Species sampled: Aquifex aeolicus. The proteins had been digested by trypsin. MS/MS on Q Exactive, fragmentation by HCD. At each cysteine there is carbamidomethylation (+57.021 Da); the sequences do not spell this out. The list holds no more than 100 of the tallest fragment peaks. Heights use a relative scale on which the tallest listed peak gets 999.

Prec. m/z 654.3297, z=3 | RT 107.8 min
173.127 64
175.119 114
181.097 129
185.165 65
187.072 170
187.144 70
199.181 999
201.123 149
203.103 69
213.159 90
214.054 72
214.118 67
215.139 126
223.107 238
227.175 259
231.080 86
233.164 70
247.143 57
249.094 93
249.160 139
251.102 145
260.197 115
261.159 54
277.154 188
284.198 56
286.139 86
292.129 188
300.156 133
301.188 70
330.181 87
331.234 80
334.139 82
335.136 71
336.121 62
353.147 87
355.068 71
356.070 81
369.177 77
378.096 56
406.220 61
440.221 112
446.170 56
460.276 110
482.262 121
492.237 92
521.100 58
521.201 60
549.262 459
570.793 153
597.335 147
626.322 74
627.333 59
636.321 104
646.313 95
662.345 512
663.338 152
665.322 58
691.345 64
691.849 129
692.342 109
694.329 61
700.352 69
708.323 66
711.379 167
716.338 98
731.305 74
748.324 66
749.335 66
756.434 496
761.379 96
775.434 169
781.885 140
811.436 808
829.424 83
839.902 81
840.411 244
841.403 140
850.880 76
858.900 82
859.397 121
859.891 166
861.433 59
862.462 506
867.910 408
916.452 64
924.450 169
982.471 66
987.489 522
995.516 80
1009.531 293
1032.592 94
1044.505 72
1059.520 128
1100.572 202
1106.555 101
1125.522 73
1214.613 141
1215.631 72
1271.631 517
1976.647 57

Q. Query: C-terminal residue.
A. K, lysine.

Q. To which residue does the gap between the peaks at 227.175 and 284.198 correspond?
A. The interval measures 57.023 and matches glycine (G), residue mass 57.021.

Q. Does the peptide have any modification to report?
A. No modification to report.

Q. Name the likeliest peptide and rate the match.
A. ILGDYQGNLFENHEAIK
Est. probability: 99%
Other candidates: n/a

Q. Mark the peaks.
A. [(199.18, "a2+"), (227.18, "b2+"), (260.20, "y2+"), (284.20, "b3+"), (286.14, "LGD internal"), (331.23, "y3+"), (336.12, "GDY internal"), (460.28, "y4+"), (597.34, "y5+"), (636.32, "y11++"), (691.35, "y12-H2O++"), (700.35, "y12++"), (711.38, "y6+"), (781.89, "y13++"), (858.90, "y15-H2O++"), (859.40, "y15-NH3++"), (859.89, "y15-NH3++ 13C"), (867.91, "y15++"), (924.45, "y16++"), (987.49, "y8+"), (1100.57, "y9+"), (1214.61, "y10+"), (1271.63, "y11+")]
Probably co-isolated: GEIFSIIGGSGSGK (2+, m/z 654.84): b2+ 187.07, b3+ 300.16, y6+ 492.24, y7+ 549.26, y8+ 662.35, y9+ 775.43, y10+ 862.46, y11+ 1009.53